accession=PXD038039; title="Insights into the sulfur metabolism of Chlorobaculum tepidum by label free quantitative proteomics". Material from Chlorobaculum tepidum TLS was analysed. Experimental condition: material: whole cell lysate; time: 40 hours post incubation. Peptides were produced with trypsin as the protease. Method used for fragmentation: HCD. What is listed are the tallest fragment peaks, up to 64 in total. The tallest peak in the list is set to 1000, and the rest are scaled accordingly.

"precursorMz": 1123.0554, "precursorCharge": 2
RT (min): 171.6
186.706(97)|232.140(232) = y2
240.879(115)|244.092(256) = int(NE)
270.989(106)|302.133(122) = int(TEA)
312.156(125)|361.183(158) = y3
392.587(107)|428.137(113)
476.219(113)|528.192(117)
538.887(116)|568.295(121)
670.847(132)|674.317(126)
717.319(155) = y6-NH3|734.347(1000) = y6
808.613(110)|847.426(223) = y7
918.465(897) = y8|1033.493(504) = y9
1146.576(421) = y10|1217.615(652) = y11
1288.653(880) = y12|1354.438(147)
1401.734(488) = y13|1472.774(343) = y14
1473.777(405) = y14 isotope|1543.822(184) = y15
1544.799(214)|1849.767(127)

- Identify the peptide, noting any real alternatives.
  1. INEDTEAALAALDALPFEEGR	confident